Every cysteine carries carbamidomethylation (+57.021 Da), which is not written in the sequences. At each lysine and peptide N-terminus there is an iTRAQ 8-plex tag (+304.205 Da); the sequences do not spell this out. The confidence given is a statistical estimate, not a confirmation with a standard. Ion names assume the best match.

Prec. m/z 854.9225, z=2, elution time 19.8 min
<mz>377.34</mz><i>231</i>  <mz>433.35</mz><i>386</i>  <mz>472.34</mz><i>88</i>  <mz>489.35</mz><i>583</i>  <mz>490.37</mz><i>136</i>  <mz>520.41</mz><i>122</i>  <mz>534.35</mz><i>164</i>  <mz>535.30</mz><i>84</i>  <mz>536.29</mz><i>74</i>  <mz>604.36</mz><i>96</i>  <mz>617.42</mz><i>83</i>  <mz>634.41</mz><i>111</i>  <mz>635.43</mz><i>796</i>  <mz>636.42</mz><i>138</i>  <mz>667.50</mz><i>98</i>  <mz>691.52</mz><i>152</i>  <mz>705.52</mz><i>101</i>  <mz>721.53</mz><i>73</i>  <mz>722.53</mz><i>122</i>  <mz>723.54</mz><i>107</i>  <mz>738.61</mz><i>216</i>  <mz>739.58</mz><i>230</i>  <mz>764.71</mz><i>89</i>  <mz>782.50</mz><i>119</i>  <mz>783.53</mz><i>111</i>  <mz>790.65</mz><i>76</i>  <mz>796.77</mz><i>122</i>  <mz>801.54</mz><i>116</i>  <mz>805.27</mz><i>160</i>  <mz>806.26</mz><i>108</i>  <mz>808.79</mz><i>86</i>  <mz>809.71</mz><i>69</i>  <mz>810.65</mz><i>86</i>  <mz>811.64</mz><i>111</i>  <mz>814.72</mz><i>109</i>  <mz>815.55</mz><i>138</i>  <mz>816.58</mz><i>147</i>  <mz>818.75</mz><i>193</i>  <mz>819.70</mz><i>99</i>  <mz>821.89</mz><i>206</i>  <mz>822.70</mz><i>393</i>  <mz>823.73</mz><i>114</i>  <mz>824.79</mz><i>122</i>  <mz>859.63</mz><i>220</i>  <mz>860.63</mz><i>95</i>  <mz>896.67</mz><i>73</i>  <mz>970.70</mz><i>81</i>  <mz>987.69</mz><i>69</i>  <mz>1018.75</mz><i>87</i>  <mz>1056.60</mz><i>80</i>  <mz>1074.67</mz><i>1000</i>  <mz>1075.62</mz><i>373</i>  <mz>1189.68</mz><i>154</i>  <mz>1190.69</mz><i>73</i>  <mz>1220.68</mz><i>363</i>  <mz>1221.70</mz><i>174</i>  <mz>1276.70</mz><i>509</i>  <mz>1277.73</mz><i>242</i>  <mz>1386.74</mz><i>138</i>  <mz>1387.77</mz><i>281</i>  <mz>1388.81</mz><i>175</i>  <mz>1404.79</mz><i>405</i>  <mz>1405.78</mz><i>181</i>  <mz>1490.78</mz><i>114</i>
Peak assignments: {"y4": 489.35, "y5 +D": 604.36, "y6 +S": 691.52, "y8 +PA": 859.63, "y9 +Q": 987.69, "y10 +S": 1074.67, "y11 +D": 1189.68, "y12 +S": 1276.70, "b1 +Q": 433.35, "b2 +S": 520.41, "b3 +D": 635.43, "b4 +S": 722.53, "b7 +QPA": 1018.75, "b9 +SD": 1220.68, "y4-NH3": 472.34, "y10-H2O": 1056.60, "b3-H2O": 617.42, "b4-NH3": 705.52, "y4 isotope": 490.37, "b3 isotope": 636.42, "y8 isotope": 860.63, "y10 isotope": 1075.62, "y11 isotope": 1190.69, "b9 isotope": 1221.70, "y12 isotope": 1277.73}
Call: QSDSQPASDNLSR (prob. 0.99)
PTMs: only the fixed ones
Chemical formula: C61[13C]7H113N22[15N]O28
Backbone bonds with an ion: 8 of 12

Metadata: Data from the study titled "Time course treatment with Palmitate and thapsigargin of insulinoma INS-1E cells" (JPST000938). Derived from Rattus rattus. Experimental condition: material: INS-1E insulinoma cells; strain: INS-1E. enzyme=trypsin. MS instrument: LTQ Orbitrap Velos | fragmentation: CID. The fragment scans are low resolution (about ±0.5 m/z).